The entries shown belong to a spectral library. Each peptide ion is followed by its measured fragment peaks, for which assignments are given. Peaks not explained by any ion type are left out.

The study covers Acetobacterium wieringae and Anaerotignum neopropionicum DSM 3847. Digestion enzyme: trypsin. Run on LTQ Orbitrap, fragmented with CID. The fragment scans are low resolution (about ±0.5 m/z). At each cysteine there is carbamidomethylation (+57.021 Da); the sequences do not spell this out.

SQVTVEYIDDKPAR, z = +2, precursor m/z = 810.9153
343.2 16 y(3)+
398.1 7 b(4)-H2O+
471.3 100 y(4)+
472.4 9 y(4)+ iso1
497.0 10 b(5)-H2O+
498.3 3 b(5)-NH3+
586.5 36 y(5)+
587.6 3 y(5)+ iso1
603.4 4 y(10)++
626.4 12 b(6)-H2O+
644.3 7 b(6)+
654.1 22 y(11)++
701.4 32 y(6)+
702.5 3 y(6)+ iso1
703.6 24 y(12)++
789.3 13 b(7)-H2O+
802.1 10 parent-H2O++
902.5 6 b(8)-H2O+
920.3 11 b(8)+
977.5 63 y(8)+
978.6 12 y(8)+ iso1
1035.3 8 b(9)+
1036.2 3 b(9)+ iso1
1088.6 12 y(9)-H2O+
1106.5 82 y(9)+
1107.6 15 y(9)+ iso1
1132.4 5 b(10)-H2O+
1205.7 24 y(10)+
1206.7 7 y(10)+ iso1
1306.6 32 y(11)+
1307.6 9 y(11)+ iso1
1405.6 11 y(12)+
1406.8 5 y(12)+ iso1
Certainty: 0.99